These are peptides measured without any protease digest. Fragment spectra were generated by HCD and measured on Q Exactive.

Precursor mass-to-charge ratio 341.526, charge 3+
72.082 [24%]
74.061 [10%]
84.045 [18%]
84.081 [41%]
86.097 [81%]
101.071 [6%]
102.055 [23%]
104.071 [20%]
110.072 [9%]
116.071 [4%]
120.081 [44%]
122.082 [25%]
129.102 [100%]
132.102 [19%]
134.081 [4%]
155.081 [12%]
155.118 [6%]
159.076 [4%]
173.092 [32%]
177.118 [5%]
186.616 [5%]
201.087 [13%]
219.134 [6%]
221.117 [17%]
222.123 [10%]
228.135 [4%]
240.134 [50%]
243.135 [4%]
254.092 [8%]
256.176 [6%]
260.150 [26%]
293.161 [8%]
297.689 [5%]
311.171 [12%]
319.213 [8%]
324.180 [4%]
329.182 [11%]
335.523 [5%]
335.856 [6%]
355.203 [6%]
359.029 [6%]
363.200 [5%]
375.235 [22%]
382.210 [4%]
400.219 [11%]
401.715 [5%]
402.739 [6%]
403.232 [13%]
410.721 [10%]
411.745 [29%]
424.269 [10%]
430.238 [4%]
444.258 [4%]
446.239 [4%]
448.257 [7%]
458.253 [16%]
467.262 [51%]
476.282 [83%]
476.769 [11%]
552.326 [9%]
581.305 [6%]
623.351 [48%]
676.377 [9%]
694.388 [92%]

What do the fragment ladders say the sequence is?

The 3+ precursor ion, m/z 341.526, has neutral mass 1021.556 Da.

y series, C-terminal residue first, counted from water plus a proton (19.018):
y1 132.102: +113.084 = L/I
y2 219.134: +87.032 = S
y3 375.235: +156.101 = R
y4 476.282: +101.047 = T
y5 623.351: +147.069 = F
y6 694.388: +71.037 = A
Remainder from the last y ion to MH+: 328.18 = a stretch that the mass alone does not identify

b series from the N-terminal end, starting value H+ (1.007):
b2 201.087: +200.080 = a mass that would fit A + E, or C + P
b3 329.182: +128.095 = K
b4 400.219: +71.037 = A

What the steps support is {200.080}KAFTRSL; they leave the rest open. Mass does not tell L from I, so L stands for either.

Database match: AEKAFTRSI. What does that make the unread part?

Gap 200.080 -> AE (200.080)
Total: 1021.556 Da calculated, 1021.556 Da from the precursor.

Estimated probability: 0.99
Labelled peaks: 694.388: y6, 476.282: y4, 86.097: Imm-L/I, 467.262: y8-H2O²⁺, 623.351: y5, 120.081: Imm-F, 84.081: Imm-K-NH3, 173.092: a2, 411.745: y7²⁺, 102.055: Imm-E, 375.235: y3, 132.102: y1, 84.045: Imm-E-H2O, 403.232: y7-NH3²⁺, 201.087: b2, 311.171: b3-H2O, 329.182: b3, 400.219: b4, 74.061: Imm-T, 676.377: y6-H2O, 448.257: int(KAFT), 335.856: p-H2O³⁺ isotope, 219.134: y2, 402.739: y7-H2O²⁺, 335.523: p-H2O³⁺, 446.239: b8²⁺, 382.210: b4-H2O